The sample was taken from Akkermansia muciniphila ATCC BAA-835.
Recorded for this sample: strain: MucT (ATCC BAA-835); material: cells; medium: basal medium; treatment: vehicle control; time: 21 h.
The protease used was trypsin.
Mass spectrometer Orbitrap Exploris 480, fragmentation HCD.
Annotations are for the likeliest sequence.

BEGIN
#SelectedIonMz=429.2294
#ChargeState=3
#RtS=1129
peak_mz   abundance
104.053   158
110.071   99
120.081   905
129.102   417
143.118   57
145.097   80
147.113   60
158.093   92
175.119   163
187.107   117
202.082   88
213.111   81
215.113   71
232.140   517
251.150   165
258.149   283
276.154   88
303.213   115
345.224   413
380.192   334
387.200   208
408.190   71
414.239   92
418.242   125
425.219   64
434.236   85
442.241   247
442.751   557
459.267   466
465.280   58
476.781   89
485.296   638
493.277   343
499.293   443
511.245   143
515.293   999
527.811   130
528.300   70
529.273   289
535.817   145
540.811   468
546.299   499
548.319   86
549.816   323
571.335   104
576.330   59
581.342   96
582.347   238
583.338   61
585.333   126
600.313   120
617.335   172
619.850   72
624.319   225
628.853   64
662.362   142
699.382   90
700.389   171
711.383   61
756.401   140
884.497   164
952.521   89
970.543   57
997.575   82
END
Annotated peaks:
* 147.11 = y(1) +K
* 303.21 = y(2) +R
* 418.24 = y(3) +D
* 515.29 = y(4) +P
* 258.15 = y(4)^2+
* 662.36 = y(5) +F
* 251.15 = b(2) +LH
* 380.19 = b(3) +E
* 493.28 = b(4) +L
* 624.32 = b(5) +M
* 129.10 = y(1)-H2O
* 465.28 = a(4)
* 104.05 = immonium M
* 110.07 = immonium H
* 120.08 = immonium F
First choice: LHELMFPDRK
Est. probability: 99%
Modifications: none; Calculated mass: 1284.6649 Da; Precursor mass error: +1.2 ppm; Bonds covered: 8 of 9; Protein's organism: Akkermansia muciniphila; Observed mass: 1284.666 Da
Apparently also in the isolation window: KGLGSRVEGITASNLGR (4+), giving y(1) 175.12, y(2) 232.14, y(3) 345.22, y(4) 459.27, y(5) 546.30, y(6) 617.34, b(9) 884.50, b(10) 997.58